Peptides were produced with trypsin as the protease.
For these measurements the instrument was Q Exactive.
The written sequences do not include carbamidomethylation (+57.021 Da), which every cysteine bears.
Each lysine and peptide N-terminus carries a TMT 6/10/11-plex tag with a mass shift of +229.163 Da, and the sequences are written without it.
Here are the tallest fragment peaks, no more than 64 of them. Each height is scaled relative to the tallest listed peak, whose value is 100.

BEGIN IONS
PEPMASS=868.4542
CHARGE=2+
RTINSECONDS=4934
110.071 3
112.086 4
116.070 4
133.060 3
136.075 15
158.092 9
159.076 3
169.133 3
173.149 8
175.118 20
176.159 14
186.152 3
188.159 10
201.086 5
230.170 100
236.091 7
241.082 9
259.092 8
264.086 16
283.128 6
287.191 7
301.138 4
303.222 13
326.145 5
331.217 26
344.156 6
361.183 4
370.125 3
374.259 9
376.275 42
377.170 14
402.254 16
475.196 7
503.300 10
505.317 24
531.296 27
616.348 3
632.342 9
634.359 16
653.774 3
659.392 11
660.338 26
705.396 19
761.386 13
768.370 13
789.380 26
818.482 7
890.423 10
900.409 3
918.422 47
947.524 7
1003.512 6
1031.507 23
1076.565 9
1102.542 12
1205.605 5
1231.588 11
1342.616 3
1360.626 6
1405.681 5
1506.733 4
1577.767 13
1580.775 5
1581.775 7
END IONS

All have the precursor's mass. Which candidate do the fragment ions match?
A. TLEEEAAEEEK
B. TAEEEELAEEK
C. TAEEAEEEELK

TAEEEELAEEK, labeled B.

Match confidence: 0.99
Fragment ions: internal AE 201.086, intact tag 230.170, internal EE-H2O 241.082, internal EE 259.092, a1 303.222, b1 331.217, a2 374.259, y1 376.275, b2 402.254, a3 503.300, y2 505.317, b3 531.296, y3-H2O 616.348, a4 632.342, y3 634.359, b4 660.338, y4 705.396, a5 761.386, b5 789.380, y5 818.482, a6 890.423, b6-H2O 900.409, b6 918.422, y6 947.524, a7 1003.512, b7 1031.507, y7 1076.565, b8 1102.542, y8 1205.605, b9 1231.588, b10-H2O 1342.616, b10 1360.626, y10 1405.681